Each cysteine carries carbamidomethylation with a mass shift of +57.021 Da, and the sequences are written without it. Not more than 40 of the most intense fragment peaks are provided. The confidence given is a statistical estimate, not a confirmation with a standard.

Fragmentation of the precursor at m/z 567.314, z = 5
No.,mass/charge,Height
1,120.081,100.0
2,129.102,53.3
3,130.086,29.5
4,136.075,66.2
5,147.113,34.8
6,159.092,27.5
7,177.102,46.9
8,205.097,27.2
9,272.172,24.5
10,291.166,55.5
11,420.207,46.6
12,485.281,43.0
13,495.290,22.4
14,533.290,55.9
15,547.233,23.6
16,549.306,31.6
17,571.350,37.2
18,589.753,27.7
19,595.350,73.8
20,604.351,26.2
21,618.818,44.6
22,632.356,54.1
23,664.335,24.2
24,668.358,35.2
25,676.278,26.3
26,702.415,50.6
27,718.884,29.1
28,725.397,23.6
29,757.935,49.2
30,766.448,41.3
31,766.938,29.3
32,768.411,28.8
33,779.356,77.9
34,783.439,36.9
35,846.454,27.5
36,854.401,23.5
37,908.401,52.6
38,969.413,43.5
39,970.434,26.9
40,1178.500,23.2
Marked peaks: {"147.11": "y_1", "495.29": "y_7^2", "595.35": "y_9^2", "702.42": "y_11^2", "766.45": "y_12^2", "571.35": "b_5", "129.10": "y_1-H2O", "130.09": "y_1-NH3", "757.94": "y_12-NH3^2", "159.09": "immonium W"}
First choice: KLSELSNSQQSVQTLSLWLIHHRK [strong, 90%]
Formula: C125H206N38O37
Share of listed intensity explained: 26%
Bond coverage: 6 of 23
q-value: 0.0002
Measured neutral mass: 2831.534 Da
Stretches of unproven order: K1-L5, S6-V12, T14-L15, S16-L17, W18-R23
Probable second peptide in the scan: TTTNEELEDMLESGK/3 at m/z 566.26, with y_3 291.17, y_4 420.21, y_5 533.29, b_5 547.23, y_6 664.34, b_6 676.28, y_7 779.36, y_8 908.40

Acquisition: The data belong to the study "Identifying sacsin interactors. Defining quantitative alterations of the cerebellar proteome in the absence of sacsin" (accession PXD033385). Organisms in this study: Homo sapiens and Mus musculus. Sample conditions: strain: C57BL/6; material: cerebellum; genotype: Sacs knockout; extract: whole tissue lysate (8 M urea); method: Orbitrap Exploris 480. The peptides come from proteins digested with trypsin. Fragmentation was done with HCD.